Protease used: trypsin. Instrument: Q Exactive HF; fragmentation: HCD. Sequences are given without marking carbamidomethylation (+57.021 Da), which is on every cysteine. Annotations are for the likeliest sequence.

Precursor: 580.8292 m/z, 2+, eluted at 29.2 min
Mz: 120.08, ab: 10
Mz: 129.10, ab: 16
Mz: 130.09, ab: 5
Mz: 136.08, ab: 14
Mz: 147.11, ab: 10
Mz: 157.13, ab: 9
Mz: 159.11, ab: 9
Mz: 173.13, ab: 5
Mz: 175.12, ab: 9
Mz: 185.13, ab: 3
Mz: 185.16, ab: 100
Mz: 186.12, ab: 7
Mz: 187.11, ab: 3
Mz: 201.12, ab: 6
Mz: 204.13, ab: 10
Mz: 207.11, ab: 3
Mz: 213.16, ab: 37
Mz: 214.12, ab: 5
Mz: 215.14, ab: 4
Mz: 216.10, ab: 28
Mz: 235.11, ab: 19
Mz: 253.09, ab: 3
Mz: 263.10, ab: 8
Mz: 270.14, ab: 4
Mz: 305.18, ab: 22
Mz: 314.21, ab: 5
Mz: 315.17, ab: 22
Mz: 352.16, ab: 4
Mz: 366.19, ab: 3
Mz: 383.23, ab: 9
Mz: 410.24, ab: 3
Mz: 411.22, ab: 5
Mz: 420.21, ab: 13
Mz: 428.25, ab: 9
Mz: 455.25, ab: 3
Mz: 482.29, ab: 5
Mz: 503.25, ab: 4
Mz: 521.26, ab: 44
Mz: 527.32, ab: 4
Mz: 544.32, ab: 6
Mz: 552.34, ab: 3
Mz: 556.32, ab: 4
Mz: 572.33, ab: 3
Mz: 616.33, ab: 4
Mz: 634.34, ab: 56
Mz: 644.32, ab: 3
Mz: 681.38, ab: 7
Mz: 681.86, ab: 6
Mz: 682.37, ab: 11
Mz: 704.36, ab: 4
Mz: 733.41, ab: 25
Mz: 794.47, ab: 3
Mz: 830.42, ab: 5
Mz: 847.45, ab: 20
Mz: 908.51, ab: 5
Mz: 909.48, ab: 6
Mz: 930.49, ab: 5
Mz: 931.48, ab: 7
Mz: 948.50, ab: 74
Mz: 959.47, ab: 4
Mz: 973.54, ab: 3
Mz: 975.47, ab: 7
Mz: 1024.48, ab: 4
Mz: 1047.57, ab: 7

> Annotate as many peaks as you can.
129.10 (y(1)-H2O); 130.09 (y(1)-NH3); 147.11 (y(1)); 173.13 (int VT-CO); 185.16 (a(2)); 186.12 (y(2)-H2O); 187.11 (y(2)-NH3); 201.12 (int VT); 204.13 (y(2)); 213.16 (b(2)); 214.12 (int NV); 215.14 (int IT); 216.10 (int TN); 305.18 (y(3)); 314.21 (b(3)); 315.17 (int VTN); 410.24 (b(4)-H2O); 411.22 (b(4)-NH3); 420.21 (y(4)); 428.25 (b(4)); 503.25 (y(5)-H2O); 521.26 (y(5)); 527.32 (b(5)); 616.33 (y(6)-H2O); 634.34 (y(6)); 733.41 (y(7)); 847.45 (y(8)); 930.49 (y(9)-H2O); 931.48 (y(9)-NH3); 948.50 (y(9)); 1047.57 (y(10))

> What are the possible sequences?
LVTNVITDTGK (high)

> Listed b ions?
b2, b3, b4 and b5.

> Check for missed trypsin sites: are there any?
None present.